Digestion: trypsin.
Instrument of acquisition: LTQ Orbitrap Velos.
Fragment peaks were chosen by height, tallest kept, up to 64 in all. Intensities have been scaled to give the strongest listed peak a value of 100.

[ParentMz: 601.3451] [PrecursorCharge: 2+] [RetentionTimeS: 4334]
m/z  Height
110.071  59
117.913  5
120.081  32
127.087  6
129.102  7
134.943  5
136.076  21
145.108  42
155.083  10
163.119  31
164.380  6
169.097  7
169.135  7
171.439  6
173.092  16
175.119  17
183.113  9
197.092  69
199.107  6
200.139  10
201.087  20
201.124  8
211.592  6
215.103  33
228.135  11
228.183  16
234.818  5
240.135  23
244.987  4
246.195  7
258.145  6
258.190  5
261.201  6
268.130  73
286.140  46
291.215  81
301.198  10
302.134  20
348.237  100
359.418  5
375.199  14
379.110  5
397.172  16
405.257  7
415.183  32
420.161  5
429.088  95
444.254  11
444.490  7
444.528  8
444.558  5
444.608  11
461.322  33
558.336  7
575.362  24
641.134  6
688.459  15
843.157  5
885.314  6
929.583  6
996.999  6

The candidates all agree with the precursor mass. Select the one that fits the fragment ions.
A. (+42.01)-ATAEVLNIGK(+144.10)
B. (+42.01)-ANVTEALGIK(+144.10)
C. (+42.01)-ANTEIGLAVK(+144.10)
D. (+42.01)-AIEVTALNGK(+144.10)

Selected: A, (+42.01)-ATAEVLNIGK(+144.10). The b and y ions that match come to 7 for A, 2 for B, 2 for C and 3 for D.

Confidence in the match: 0.90
Peak assignments: 348.237 is y2+, 291.215 is y1+, 268.130 is b3-H2O+, 197.092 is b2-H2O+, 286.140 is b3+, 145.108 is whole tag, 215.103 is b2+, 461.322 is y3+, 415.183 is b4+, 575.362 is y4+, 201.087 is int AE, 302.134 is int TAE, 397.172 is b4-H2O+, 173.092 is int TA, 228.135 is int LN, 155.083 is int TA-H2O, 200.139 is int LN-CO, 558.336 is y4-NH3+, 258.145 is a3+